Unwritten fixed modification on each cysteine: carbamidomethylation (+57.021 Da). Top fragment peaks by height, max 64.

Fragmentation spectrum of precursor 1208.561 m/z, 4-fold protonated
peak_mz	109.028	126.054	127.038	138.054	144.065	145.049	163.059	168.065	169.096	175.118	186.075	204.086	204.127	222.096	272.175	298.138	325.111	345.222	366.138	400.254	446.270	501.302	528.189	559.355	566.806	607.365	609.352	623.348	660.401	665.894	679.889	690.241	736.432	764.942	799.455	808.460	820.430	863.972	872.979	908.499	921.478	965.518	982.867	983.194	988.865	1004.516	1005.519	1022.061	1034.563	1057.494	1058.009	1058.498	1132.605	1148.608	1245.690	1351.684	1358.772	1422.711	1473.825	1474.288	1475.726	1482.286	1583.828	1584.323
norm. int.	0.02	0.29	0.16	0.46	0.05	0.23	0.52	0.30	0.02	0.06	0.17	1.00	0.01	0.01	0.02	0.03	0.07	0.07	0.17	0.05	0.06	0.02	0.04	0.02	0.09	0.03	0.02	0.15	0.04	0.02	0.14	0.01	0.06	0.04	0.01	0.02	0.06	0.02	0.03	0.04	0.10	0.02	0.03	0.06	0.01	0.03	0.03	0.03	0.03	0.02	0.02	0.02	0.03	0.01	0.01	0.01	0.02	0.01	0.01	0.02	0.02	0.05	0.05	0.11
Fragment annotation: 138.054: HexNAc fragment; 144.065: HexNAc fragment; 168.065: HexNAc-2H2O; 169.096: internal PA; 175.118: y1; 186.075: HexNAc-H2O; 204.086: HexNAc; 345.222: y3; 366.138: HexHexNAc; 446.270: y4; 528.189: Hex2HexNAc; 559.355: y5; 566.806: b10^2; 607.365: b5; 623.348: b11^2; 660.401: y6; 679.889: b12^2; 736.432: b13^2; 764.942: b14^2; 799.455: b15-H2O^2; 808.460: b15^2; 820.430: y7; 863.972: b16-H2O^2; 872.979: b16^2; 908.499: b17^2; 921.478: y8; 965.518: b18^2; 1022.061: b19^2; 1034.563: y9; 1132.605: b10; 1148.608: y10; 1245.690: b11; 1358.772: b12; 1482.286: Y0^2; 1583.828: Y1^2; 1584.323: Y1^2 M+1
Hits:
#1 LSLHRPALEDLLLGSEANLTCTLTGLR plus an N-glycan near 1867 Da; its composition is open, taking the precursor as the M+1 isotope peak, probability 90%
Observed mass: 4830.215 Da

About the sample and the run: Organisms in this study: Mycobacterium tuberculosis and Homo sapiens. The sample: extract: FASP tryptic digest. Digestion of the proteins employed trypsin. Fragmentation was carried out by HCD, with Q Exactive as the instrument.